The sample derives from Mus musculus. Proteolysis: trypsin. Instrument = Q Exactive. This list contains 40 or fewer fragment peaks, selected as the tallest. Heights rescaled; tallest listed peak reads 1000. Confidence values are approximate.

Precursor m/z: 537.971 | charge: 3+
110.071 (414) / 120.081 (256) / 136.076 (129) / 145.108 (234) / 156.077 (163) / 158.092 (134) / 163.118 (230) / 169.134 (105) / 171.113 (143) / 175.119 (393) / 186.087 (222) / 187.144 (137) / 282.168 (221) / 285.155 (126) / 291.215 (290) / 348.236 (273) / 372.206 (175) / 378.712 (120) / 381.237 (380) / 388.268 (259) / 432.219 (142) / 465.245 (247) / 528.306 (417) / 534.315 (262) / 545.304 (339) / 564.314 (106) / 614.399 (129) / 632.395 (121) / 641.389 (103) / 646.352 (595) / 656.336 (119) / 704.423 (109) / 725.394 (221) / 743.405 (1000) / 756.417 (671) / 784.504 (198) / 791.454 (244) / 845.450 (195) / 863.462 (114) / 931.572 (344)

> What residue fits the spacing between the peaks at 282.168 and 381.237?
The spacing comes out at 99.069. That corresponds to valine (V), residue mass 99.068.

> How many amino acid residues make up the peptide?
Number of residues: 12.

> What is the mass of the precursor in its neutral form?
A neutral mass of 1610.891 Da follows from (m/z − 1.00728) × 3.

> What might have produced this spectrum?
[iTRAQ4plex]-HVFIDLPTLQER, very high, 99%

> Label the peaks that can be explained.
175.119 [y1 +R] | 432.219 [y3 +QE] | 545.304 [y4 +L] | 646.352 [y5 +T] | 743.405 [y6 +P] | 372.206 [y6²⁺] | 282.168 [b1 +[iTRAQ4plex]-H] | 381.237 [b2 +V] | 528.306 [b3 +F] | 641.389 [b4 +I] | 756.417 [b5 +D] | 378.712 [b5²⁺] | 158.092 [y1-NH3] | 725.394 [y6-H2O] | 110.071 [imm. H] | 120.081 [imm. F] | 145.108 [tag ion]

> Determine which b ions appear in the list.
b1, b2, b3, b4 and b5.

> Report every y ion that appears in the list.
y1, y3, y4, y5 and y6.